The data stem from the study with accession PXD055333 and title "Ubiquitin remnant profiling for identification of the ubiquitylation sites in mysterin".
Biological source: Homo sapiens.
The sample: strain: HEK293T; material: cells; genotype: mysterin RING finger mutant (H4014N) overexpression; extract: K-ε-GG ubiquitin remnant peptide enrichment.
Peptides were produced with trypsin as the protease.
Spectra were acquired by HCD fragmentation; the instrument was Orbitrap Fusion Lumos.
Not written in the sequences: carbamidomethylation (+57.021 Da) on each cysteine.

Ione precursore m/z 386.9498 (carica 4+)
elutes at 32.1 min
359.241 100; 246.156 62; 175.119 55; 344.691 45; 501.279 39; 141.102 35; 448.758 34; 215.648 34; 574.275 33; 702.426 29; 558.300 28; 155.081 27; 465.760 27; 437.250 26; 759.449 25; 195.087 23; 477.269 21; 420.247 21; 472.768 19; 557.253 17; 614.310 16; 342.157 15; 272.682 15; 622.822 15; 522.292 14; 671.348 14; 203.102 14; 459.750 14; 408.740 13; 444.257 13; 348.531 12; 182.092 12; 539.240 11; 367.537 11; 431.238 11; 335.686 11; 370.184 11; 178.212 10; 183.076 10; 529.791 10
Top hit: QATENAK(+114.04)EEVRR
Assignment confidence: firm
PTMs: a diglycine remnant of ubiquitin on K7
Molecular formula: C61H105N23O24
Theoretical neutral mass: 1543.7703 Da
Matched intensity: 32%
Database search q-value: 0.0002
Protein match: Elongation factor 1-gamma (EEF1G, P26641)
Taxon: Homo sapiens
Fragment ions:
175.119 → y_1 +R
215.648 → y_3^2 +VR
344.691 → y_5^2 +EE
465.760 → y_6^2 +K(+114.04)
501.279 → y_7^2 +A
558.300 → y_8^2 +N
622.822 → y_9^2 +E
671.348 → y_5-NH3
335.686 → y_5-H2O^2
614.310 → y_9-NH3^2
182.092 → b_2-H2O
183.076 → b_2-NH3